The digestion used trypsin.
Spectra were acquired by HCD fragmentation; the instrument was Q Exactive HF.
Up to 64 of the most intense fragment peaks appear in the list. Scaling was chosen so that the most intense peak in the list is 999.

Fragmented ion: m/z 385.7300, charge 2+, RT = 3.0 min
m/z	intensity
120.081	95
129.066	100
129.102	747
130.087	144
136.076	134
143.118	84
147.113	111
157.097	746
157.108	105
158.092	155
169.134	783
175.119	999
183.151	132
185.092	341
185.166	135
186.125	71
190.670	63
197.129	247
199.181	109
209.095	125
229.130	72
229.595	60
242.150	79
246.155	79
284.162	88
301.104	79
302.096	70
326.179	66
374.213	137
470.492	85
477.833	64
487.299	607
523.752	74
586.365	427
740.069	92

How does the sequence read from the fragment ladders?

Precursor record: m/z 385.7300 | charge 2+ | neutral mass 769.445 Da.

In the y series, reading runs from the C-terminus and begins at water plus a proton (19.018):
y1 175.119: +156.101 = R
y2 246.155: +71.036 = A
y3 374.213: +128.058 = Q
y4 487.299: +113.086 = L/I
y5 586.365: +99.066 = V
The last y ion falls 184.09 short of MH+, which corresponds to possibly P + S (order not shown)

For the b series, read from the N-terminus and start from a proton (1.007):
b2 185.092: +184.085 = possibly P + S (order not shown)
b3 284.162: +99.070 = V

Combined: [184.085]VLQAR. These steps give only the mass of each gap. Each L may be isoleucine.

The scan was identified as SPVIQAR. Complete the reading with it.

184.085: SP, 184.085 by calculation
The whole peptide comes to 769.445 Da, against 769.445 measured.

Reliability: secure
Labelled peaks:
  157.097 a2
  157.108 y1-18
  158.092 y1-17
  169.134 int PV-28
  175.119 y1
  185.092 b2
  197.129 int PV
  229.130 y2-17
  242.150 int IQ
  246.155 y2
  284.162 b3
  374.213 y3
  487.299 y4
  586.365 y5